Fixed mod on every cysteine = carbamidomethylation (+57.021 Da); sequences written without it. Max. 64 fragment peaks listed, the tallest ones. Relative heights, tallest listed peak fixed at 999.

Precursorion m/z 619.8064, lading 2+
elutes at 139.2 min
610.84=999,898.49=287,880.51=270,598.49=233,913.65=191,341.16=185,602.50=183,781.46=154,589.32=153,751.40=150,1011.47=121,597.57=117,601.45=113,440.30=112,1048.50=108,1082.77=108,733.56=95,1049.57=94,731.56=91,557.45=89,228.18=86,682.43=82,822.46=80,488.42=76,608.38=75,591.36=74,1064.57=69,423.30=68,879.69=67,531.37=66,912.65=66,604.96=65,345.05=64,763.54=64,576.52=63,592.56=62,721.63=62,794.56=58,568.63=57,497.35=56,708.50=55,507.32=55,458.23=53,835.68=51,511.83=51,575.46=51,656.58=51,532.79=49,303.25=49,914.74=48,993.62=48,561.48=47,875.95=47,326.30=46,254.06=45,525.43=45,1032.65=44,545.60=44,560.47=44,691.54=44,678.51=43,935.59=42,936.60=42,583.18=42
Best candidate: (carb)-IALFCDIDTK
P(correct): 0.85
Mods: carbamylation on the N-terminus
Molecular formula: C54H87N13O18S
Calculated monoisotopic mass: 1237.6013 Da
Error: -2.4 ppm
Explained intensity: 40%
Bonds covered: 6 of 9
Protein match: CTP synthase (pyrG, P13242)
Protein's organism: Bacillus subtilis
Measured neutral mass: 1237.598 Da
Order not shown by the fragments: I7-K10
Marked peaks: 591.36 -> y5; 751.40 -> y6; 898.49 -> y7; 1011.47 -> y8; 1082.77 -> y9; 228.18 -> b2; 341.16 -> b3; 488.42 -> b4; 763.54 -> b6; 458.23 -> y4-H2O; 880.51 -> y7-H2O; 993.62 -> y8-H2O; 610.84 -> precursor-H2O^2+

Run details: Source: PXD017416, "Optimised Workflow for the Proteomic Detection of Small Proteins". The sample was obtained from Bacillus subtilis subsp. subtilis str. 168. Sample conditions: strain: 168 trp+; material: cells; extract: Lys-C digest; method: LTQ Orbitrap Elite, CID. Fragmentation mode: CID. The fragment scans are low resolution (about ±0.5 m/z).